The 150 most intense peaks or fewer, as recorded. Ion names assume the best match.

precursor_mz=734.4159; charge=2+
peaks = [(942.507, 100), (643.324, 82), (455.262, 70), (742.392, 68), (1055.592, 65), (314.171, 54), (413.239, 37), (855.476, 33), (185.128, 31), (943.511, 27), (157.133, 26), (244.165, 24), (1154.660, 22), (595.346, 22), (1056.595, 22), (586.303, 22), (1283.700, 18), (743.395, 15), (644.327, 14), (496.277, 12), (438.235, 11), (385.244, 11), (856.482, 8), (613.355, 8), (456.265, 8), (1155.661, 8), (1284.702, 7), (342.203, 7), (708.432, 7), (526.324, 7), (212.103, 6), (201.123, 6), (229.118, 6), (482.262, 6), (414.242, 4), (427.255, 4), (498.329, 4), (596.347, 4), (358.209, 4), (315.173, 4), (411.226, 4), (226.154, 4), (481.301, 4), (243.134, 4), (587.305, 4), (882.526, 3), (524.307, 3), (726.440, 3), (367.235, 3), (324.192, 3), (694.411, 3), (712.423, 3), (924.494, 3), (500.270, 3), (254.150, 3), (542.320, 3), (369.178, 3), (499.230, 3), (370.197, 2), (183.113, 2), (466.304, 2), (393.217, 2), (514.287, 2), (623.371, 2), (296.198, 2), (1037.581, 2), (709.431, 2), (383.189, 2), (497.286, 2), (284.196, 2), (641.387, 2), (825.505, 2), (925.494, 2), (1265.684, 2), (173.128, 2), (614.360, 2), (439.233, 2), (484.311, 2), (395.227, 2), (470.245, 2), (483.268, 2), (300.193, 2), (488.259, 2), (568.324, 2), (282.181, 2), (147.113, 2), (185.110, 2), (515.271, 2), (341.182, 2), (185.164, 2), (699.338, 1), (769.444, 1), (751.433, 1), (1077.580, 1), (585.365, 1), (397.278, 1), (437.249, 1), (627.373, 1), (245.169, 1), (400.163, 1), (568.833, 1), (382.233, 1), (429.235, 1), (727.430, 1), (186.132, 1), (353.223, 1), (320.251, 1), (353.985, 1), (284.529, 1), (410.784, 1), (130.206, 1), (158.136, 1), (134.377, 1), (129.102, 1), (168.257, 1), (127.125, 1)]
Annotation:
129.102 → y1-H2O
147.113 → y1
157.133 → a2
158.136 → a2 M+1
173.128 → int(LS-CO)
183.113 → int(LS-H2O)
185.128 → b2
186.132 → b2 M+1
201.123 → int(LS)
212.103 → int(PN)
226.154 → y2-H2O
229.118 → int(EV)
243.134 → int(IE)
244.165 → y2
245.169 → y2 M+1
282.181 → int(VLS-H2O)
300.193 → int(VLS)
314.171 → b3
315.173 → b3 M+1
324.192 → int(IEV-H2O)
341.182 → y3-NH3
342.203 → int(IEV)
358.209 → y3
385.244 → a4
395.227 → b4-H2O
400.163 → int(GMPN)
413.239 → b4
414.242 → b4 M+1
429.235 → int(EVLS)
437.249 → y4-H2O
438.235 → y4-NH3
455.262 → y4
456.265 → y4 M+1
498.329 → a5
526.324 → b5
568.833 → y11-H2O^2
586.303 → y5
587.305 → y5 M+1
595.346 → b6-H2O
596.347 → b6-H2O M+1
613.355 → b6
614.360 → b6 M+1
643.324 → y6
644.327 → y6 M+1
708.432 → b7-H2O
709.431 → b7-H2O M+1
726.440 → b7
742.392 → y7
743.395 → y7 M+1
825.505 → b8
855.476 → y8
856.482 → y8 M+1
882.526 → b9
924.494 → y9-H2O
925.494 → y9-H2O M+1
942.507 → y9
943.511 → y9 M+1
1037.581 → y10-H2O
1055.592 → y10
1056.595 → y10 M+1
1154.660 → y11
1155.661 → y11 M+1
1265.684 → y12-H2O
1283.700 → y12
1284.702 → y12 M+1
Candidates:
- AIEVLSLVGMPNPK, secure
Modifications: none | Formula: C66H114N16O19S | Mass error: +0.4 ppm | Taxon: Ferrimicrobium acidiphilum

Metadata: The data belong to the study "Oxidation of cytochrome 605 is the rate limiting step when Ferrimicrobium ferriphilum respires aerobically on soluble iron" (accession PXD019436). organism=Ferrimicrobium acidiphilum DSM 19497. Sample details: strain: DSM 19497; material: cells. The protease used was trypsin. These are HCD spectra acquired on Orbitrap Fusion.